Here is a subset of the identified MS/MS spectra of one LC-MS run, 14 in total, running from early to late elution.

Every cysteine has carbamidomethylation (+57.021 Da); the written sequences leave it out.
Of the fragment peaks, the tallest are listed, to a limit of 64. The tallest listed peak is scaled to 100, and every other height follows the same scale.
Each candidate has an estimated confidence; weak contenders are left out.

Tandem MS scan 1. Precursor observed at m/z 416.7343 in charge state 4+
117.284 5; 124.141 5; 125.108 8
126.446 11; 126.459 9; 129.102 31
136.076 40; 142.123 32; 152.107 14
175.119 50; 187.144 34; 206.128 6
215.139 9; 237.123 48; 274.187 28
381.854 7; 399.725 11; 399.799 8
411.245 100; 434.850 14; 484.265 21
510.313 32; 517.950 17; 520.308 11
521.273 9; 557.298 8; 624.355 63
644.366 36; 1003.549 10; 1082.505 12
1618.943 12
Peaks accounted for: 175.119 (y1), 274.187 (y2), 411.245 (y3), 206.128 (y3++), 510.313 (y4), 624.355 (y5), 215.139 (b2), 187.144 (a2), 136.076 (imm(Y))
Likeliest peptide: LTYKRPGSHNVHVR - 0.90

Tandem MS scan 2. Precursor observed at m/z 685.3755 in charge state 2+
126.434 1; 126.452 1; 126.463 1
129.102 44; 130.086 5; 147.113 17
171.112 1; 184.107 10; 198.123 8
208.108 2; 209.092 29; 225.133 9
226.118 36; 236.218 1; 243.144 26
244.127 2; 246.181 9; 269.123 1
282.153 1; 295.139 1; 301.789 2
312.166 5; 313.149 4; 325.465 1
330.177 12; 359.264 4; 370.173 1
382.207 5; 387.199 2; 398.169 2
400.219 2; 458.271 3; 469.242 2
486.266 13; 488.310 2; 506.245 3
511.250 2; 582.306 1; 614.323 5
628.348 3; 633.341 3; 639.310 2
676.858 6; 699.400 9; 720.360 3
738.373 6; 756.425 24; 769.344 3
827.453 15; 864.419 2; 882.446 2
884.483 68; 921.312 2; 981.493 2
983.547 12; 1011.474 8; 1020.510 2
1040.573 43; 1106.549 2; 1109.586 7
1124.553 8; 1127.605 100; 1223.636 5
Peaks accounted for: 147.113 (y1), 246.181 (y2), 359.264 (y3), 488.310 (y4), 699.400 (y6), 756.425 (y7), 827.453 (y8), 884.483 (y9), 983.547 (y10), 1040.573 (y11), 1127.605 (y12), 628.348 (y13++), 243.144 (b2), 330.177 (b3), 387.199 (b4), 486.266 (b5), 614.323 (b7), 882.446 (b10), 1011.474 (b11), 506.245 (b11++), 1124.553 (b12), 1223.636 (b13), 129.102 (y1-H2O), 130.086 (y1-NH3), 1109.586 (y12-H2O), 225.133 (b2-H2O), 226.118 (b2-NH3), 312.166 (b3-H2O), 313.149 (b3-NH3), 370.173 (b4-NH3), 469.242 (b5-NH3), 864.419 (b10-H2O), 1106.549 (b12-H2O), 458.271 (a5), 676.858 (prec-NH3++), 244.127 (SGV internal), 269.123 (GPN internal), 398.169 (GPNE internal)
Likeliest peptide: NKSGVGAGPNELVK - 0.99

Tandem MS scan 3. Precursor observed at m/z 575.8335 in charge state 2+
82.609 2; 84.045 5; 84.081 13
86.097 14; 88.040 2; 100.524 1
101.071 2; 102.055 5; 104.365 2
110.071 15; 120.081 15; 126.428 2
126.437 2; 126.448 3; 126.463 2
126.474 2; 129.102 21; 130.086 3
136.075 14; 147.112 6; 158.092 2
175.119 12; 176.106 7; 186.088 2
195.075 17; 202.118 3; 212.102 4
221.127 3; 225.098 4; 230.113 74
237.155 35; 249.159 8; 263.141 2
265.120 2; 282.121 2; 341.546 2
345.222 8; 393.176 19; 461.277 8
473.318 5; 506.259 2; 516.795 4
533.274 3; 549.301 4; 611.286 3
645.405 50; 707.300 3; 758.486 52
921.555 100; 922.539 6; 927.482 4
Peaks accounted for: 175.119 (y1), 345.222 (y3), 473.318 (y4), 645.405 (y6), 758.486 (y7), 921.555 (y8), 461.277 (y8++), 230.113 (b2), 393.176 (b3), 506.259 (b4), 158.092 (y1-NH3), 516.795 (y9-NH3++), 212.102 (b2-H2O), 202.118 (a2), 84.045 (imm(Q-NH3)), 84.081 (imm(K-NH3)), 86.097 (imm(L/I)), 101.071 (imm(Q)), 136.075 (imm(Y))
Likeliest peptide: TQYLATKGIR - 0.99

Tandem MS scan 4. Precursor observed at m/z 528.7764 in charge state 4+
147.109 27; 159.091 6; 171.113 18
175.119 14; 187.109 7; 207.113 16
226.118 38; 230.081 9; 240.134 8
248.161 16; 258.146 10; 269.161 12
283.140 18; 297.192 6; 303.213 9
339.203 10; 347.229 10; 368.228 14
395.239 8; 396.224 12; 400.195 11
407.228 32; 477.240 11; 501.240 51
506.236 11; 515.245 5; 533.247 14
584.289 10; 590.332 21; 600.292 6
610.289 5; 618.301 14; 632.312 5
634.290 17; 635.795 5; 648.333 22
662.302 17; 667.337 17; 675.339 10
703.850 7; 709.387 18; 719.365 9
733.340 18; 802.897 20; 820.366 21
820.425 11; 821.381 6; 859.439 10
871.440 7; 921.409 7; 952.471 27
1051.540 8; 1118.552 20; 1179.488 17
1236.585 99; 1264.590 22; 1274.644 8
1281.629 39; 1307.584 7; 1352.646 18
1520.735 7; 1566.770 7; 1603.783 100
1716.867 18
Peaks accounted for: 533.247 (y4), 662.302 (y5), 733.340 (y6), 820.366 (y7), 921.409 (y8), 1179.488 (y10), 1307.584 (y11), 1603.783 (y14), 1716.867 (y15), 171.113 (b2), 396.224 (b4), 258.146 (y2-H2O), 515.245 (y4-H2O), 368.228 (a4), 283.140 (GPQ internal), 297.192 (PAK internal), 339.203 (PQI internal)
Likeliest peptide: LGPQIPAKKEETSAEEQEK - 0.99

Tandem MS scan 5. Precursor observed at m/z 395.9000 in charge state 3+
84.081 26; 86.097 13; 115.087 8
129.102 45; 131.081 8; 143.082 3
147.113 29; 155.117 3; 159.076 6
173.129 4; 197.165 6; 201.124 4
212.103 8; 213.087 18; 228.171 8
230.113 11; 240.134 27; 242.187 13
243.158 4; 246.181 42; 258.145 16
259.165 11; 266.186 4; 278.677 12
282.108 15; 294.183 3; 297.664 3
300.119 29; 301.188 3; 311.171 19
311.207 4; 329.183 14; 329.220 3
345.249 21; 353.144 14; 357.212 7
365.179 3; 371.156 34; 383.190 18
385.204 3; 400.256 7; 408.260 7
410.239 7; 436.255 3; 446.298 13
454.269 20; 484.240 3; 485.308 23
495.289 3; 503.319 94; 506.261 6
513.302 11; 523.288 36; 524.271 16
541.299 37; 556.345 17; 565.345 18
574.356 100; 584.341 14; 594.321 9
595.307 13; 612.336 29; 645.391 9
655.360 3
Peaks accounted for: 147.113 (y1), 246.181 (y2), 345.249 (y3), 173.129 (y3++), 446.298 (y4), 503.319 (y5), 574.356 (y6), 645.391 (y7), 242.187 (b2), 454.269 (b4), 541.299 (b5), 612.336 (b6), 129.102 (y1-H2O), 228.171 (y2-H2O), 485.308 (y5-H2O), 243.158 (y5-H2O++), 556.345 (y6-H2O), 278.677 (y6-H2O++), 436.255 (b4-H2O), 523.288 (b5-H2O), 524.271 (b5-NH3), 594.321 (b6-H2O), 595.307 (b6-NH3), 297.664 (b6-H2O++), 513.302 (a5), 584.341 (a6), 115.087 (AA-CO internal), 131.081 (SA-CO internal), 143.082 (AA internal), 159.076 (SA internal), 201.124 (TV internal), 212.103 (SAA-H2O internal), 213.087 (PD internal), 230.113 (SAA internal), 240.134 (GTV-H2O internal), 258.145 (GTV internal), 282.108 (PDS-H2O internal), 300.119 (PDS internal), 329.183 (AGTV internal), 357.212 (GTVV internal), 371.156 (PDSA internal), 84.081 (imm(K-NH3)), 86.097 (imm(L/I))
Likeliest peptide: KLPDSAAGTVVK - 0.99

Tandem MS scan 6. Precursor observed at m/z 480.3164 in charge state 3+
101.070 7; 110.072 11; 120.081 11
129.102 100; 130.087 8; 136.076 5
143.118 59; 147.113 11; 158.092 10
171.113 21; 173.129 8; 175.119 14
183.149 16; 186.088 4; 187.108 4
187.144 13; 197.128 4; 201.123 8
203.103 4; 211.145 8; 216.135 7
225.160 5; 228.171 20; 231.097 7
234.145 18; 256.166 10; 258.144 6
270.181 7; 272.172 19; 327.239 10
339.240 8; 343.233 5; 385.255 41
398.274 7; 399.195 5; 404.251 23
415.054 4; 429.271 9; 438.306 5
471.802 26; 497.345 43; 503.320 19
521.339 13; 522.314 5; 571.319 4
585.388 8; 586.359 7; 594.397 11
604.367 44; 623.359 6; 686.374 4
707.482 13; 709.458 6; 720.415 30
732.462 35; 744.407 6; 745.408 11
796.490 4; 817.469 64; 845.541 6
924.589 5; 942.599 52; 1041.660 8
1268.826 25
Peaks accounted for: 147.113 (y1), 234.145 (y2), 404.251 (y4), 503.320 (y5), 604.367 (y6), 732.462 (y7), 845.541 (y8), 942.599 (y9), 471.802 (y9++), 1041.660 (y10), 521.339 (y10++), 585.388 (y11++), 1268.826 (y12), 171.113 (b2), 270.181 (b3), 398.274 (b4), 497.345 (b5), 594.397 (b6), 707.482 (b7), 129.102 (y1-H2O), 130.087 (y1-NH3), 216.135 (y2-H2O), 586.359 (y6-H2O), 924.589 (y9-H2O), 143.118 (a2), 173.129 (TV-CO internal), 183.149 (PI-CO internal), 197.128 (VP internal), 201.123 (TV internal), 211.145 (PI internal), 228.171 (VK internal), 258.144 (TVG internal), 327.239 (VKV internal), 339.240 (PIK internal), 343.233 (IKT internal), 438.306 (KVPI internal)
Likeliest peptide: GLVKVPIKTVGLSK - 0.99

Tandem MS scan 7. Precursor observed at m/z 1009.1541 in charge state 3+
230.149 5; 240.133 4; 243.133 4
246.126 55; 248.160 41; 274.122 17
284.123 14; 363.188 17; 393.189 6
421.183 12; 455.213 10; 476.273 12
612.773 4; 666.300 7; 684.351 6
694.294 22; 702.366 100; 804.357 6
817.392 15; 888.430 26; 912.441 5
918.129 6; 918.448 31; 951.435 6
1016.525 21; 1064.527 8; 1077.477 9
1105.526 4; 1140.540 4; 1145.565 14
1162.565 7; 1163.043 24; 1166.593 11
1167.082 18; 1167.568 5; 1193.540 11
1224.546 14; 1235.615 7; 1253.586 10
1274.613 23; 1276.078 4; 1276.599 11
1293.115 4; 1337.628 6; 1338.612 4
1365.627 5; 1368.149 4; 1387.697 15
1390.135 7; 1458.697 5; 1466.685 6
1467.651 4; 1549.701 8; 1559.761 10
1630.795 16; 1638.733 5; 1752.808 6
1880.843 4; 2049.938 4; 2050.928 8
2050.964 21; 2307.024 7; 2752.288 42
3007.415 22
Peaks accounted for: 248.160 (y2), 363.188 (y3), 476.273 (y4), 702.366 (y6), 817.392 (y7), 888.430 (y8), 1016.525 (y9), 1145.565 (y10), 1274.613 (y11), 1387.697 (y12), 1559.761 (y14), 1166.593 (y21++), 274.122 (b2), 694.294 (b6), 1077.477 (b10), 1224.546 (b11), 612.773 (b11++), 1337.628 (b12), 1466.685 (b13), 230.149 (y2-H2O), 684.351 (y6-H2O), 1368.149 (y25-NH3++), 1549.701 (b14-H2O), 246.126 (a2), 666.300 (a6), 243.133 (LE internal), 284.123 (PAD internal), 421.183 (PADH internal), 455.213 (DPEI internal)
Likeliest peptide: CLPADHPSQAFLETALEEKADPEIDTK - 0.99

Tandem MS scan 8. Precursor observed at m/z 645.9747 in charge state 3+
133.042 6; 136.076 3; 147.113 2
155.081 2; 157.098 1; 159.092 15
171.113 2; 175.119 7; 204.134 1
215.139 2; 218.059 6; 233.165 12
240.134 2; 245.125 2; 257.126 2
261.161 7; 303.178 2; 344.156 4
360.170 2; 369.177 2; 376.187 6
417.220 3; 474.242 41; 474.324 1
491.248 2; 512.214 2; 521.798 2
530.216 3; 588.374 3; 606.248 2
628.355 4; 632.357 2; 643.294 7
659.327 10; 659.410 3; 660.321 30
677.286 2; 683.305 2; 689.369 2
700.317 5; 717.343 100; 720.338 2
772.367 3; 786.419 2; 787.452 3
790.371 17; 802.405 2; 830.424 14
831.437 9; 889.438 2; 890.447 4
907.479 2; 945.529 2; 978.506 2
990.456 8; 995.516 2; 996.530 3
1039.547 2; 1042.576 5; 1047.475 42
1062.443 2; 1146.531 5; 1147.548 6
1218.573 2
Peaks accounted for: 175.119 (y1), 303.178 (y2), 417.220 (y3), 474.242 (y4), 660.321 (y5), 717.343 (y6), 830.424 (y7), 990.456 (y8), 1047.475 (y9), 261.161 (b2), 376.187 (b3), 790.371 (b9), 889.438 (b10), 643.294 (y5-NH3), 700.317 (y6-NH3), 772.367 (b9-H2O), 233.165 (a2), 157.098 (VG internal), 171.113 (AV internal), 218.059 (GC internal), 257.126 (GGAA internal), 133.042 (imm(C(cam))), 159.092 (imm(W))
Likeliest peptide: IFDASGGAAVGCLGWGNQR - 0.99

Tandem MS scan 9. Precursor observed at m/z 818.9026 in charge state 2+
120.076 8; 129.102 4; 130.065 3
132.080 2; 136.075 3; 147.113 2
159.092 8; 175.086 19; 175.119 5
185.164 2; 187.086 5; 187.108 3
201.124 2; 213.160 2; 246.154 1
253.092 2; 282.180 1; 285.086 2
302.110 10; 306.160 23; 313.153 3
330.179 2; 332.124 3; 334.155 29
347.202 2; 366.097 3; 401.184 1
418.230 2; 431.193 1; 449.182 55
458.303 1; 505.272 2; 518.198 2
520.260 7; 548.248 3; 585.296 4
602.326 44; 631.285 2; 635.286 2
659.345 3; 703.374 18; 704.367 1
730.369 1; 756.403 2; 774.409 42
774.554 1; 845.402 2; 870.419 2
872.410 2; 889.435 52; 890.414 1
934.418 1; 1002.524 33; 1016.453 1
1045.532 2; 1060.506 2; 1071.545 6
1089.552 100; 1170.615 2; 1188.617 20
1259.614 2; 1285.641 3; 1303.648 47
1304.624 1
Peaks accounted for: 175.119 (y1), 246.154 (y2), 347.202 (y3), 505.272 (y5), 602.326 (y6), 703.374 (y7), 774.409 (y8), 889.435 (y9), 1002.524 (y10), 1089.552 (y11), 1188.617 (y12), 1303.648 (y13), 334.155 (b2), 449.182 (b3), 548.248 (b4), 635.286 (b5), 330.179 (y3-NH3), 585.296 (y6-NH3), 756.403 (y8-H2O), 872.410 (y9-NH3), 1071.545 (y11-H2O), 1170.615 (y12-H2O), 1285.641 (y13-H2O), 306.160 (a2), 187.108 (VS internal), 201.124 (SL internal), 302.110 (WD internal), 401.184 (WDV internal), 159.092 (imm(W))
Likeliest peptide: FWDVSLDATPGTTAR - 0.99

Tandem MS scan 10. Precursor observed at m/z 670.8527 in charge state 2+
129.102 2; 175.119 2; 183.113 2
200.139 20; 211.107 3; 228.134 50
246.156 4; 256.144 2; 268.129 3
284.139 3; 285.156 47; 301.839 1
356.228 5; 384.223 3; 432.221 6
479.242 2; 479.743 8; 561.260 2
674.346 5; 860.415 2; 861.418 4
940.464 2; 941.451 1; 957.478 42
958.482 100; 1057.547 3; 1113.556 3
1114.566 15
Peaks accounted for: 175.119 (y1), 246.156 (y2), 432.221 (y4), 561.260 (y5), 674.346 (y6), 957.478 (y8), 479.242 (y8++), 228.134 (b2), 285.156 (b3), 384.223 (b4), 211.107 (b2-NH3), 268.129 (b3-NH3), 200.139 (a2), 356.228 (a4), 256.144 (PW-CO internal), 284.139 (PW internal)
Likeliest peptide: NLGVPWLEGEAR - 0.99

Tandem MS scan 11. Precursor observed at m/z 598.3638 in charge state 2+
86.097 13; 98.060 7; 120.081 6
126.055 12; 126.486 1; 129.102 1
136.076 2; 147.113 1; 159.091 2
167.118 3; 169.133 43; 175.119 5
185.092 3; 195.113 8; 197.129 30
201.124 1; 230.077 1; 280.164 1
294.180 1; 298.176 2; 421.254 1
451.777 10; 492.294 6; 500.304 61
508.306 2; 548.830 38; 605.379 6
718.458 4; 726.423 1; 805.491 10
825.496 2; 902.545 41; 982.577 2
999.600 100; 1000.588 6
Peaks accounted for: 175.119 (y1), 421.254 (y3), 492.294 (y4), 605.379 (y5), 718.458 (y6), 805.491 (y7), 902.545 (y8), 451.777 (y8++), 999.600 (y9), 500.304 (y9++), 548.830 (y10++), 197.129 (b2), 294.180 (b3), 982.577 (y9-NH3), 169.133 (a2), 167.118 (PP-CO internal), 185.092 (PS internal), 195.113 (PP internal), 201.124 (SL internal), 280.164 (PSL-H2O internal), 298.176 (PSL internal), 86.097 (imm(L/I)), 120.081 (imm(F))
Likeliest peptide: VPPPSLIAFVR - 0.99

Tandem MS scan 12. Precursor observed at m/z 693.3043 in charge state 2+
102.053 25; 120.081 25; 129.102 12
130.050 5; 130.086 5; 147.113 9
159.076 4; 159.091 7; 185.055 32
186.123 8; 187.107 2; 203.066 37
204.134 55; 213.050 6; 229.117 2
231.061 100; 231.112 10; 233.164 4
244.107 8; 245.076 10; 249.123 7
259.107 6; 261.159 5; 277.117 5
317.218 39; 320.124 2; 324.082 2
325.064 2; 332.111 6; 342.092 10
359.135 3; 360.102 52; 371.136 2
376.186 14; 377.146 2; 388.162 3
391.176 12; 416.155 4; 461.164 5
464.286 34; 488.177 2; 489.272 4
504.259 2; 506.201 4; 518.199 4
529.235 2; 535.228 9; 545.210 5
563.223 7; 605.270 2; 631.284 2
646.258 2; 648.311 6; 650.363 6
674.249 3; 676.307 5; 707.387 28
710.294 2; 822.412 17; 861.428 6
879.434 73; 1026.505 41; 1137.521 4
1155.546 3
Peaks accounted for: 147.113 (y1), 204.134 (y2), 317.218 (y3), 464.286 (y4), 650.363 (y5), 707.387 (y6), 822.412 (y7), 879.434 (y8), 1026.505 (y9), 1155.546 (y10), 231.061 (b2), 360.102 (b3), 129.102 (y1-H2O), 130.086 (y1-NH3), 186.123 (y2-H2O), 187.107 (y2-NH3), 861.428 (y8-H2O), 213.050 (b2-H2O), 342.092 (b3-H2O), 203.066 (a2), 332.111 (a3), 233.164 (FL-CO internal), 244.107 (GW internal), 245.076 (DE internal), 249.123 (EF-CO internal), 259.107 (EF-H2O internal), 261.159 (FL internal), 277.117 (EF internal), 320.124 (FGD internal), 359.135 (DGW internal), 377.146 (FGDG internal), 391.176 (GWF internal), 416.155 (GDGW internal), 504.259 (GWFL internal), 506.201 (DGWF internal), 120.081 (imm(F)), 159.091 (imm(W))
Likeliest peptide: DDEFGDGWFLGK - 0.99

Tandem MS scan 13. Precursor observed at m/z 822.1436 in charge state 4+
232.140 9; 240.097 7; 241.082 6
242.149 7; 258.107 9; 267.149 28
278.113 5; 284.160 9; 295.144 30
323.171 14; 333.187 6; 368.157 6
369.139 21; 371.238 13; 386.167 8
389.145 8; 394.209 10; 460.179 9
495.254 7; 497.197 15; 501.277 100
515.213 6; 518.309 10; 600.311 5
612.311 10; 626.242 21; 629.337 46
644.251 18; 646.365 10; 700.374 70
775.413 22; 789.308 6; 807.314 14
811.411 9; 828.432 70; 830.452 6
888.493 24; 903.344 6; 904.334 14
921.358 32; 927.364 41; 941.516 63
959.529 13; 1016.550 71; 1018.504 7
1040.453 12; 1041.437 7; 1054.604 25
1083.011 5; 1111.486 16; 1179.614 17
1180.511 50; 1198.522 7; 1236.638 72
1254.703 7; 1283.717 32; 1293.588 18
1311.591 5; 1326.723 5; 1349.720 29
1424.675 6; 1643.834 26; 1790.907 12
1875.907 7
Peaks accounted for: 232.140 (y2), 333.187 (y3), 501.277 (y5), 629.337 (y6), 700.374 (y7), 828.432 (y8), 941.516 (y9), 1054.604 (y10), 1254.703 (y12), 515.213 (b4), 644.251 (b5), 807.314 (b6), 921.358 (b7), 612.311 (y6-NH3), 811.411 (y8-NH3), 241.082 (b2-H2O), 369.139 (b3-H2O), 497.197 (b4-H2O), 626.242 (b5-H2O), 789.308 (b6-H2O), 903.344 (b7-H2O), 904.334 (b7-NH3), 240.097 (EQ-H2O internal), 242.149 (LQ internal), 258.107 (EQ internal), 278.113 (YN internal), 323.171 (PPQ internal), 368.157 (EQQ-H2O internal), 386.167 (EQQ internal), 394.209 (PPQA internal), 495.254 (PPQAT internal)
Likeliest peptide: EEQQEYNPPQATSDDDIASLLLQAQPATGR - 0.90
Another precursor seems to contribute: FFLGYGALEQFPVR [z=2] - 295.144 (b2), 371.238 (y3), 518.309 (y4), 646.365 (y5), 775.413 (y6), 888.493 (y7), 959.529 (y8), 1016.550 (y9), 1179.614 (y10), 1236.638 (y11), 1349.720 (y12)

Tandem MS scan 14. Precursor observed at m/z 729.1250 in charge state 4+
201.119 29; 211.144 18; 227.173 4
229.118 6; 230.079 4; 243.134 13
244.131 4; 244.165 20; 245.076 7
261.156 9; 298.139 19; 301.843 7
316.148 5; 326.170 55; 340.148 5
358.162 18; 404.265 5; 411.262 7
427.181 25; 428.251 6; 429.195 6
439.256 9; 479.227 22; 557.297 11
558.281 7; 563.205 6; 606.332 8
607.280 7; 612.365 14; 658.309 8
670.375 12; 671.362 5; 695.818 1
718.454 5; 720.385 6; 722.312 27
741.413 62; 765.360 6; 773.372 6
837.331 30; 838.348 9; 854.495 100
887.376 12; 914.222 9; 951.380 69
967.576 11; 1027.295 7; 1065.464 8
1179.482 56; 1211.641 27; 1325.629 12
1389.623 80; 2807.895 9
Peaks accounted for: 261.156 (y2), 479.227 (y4), 607.280 (y5), 722.312 (y6), 837.331 (y7), 951.380 (y8), 1179.482 (y10), 1389.623 (y12), 428.251 (b4), 612.365 (b6), 741.413 (b7), 854.495 (b8), 967.576 (b9), 1211.641 (b11), 606.332 (b11++), 244.131 (y2-NH3), 658.309 (y6-CH4SO), 887.376 (y8-CH4SO), 1325.629 (y12-CH4SO), 211.144 (LP internal), 227.173 (II internal), 229.118 (DI internal), 243.134 (LE internal), 245.076 (ED internal), 298.139 (DIS-H2O internal), 316.148 (DIS internal), 326.170 (PID internal), 340.148 (IED-H2O internal), 358.162 (IED internal), 429.195 (DALE internal), 439.256 (LPID internal)
Likeliest peptide: ALKDALEIIEDISLPIDINDDQAM(ox)NK - 0.99

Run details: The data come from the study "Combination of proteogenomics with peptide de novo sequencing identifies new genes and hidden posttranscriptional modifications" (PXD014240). Sample from Sordaria macrospora. The protein sample was treated with trypsin for digestion.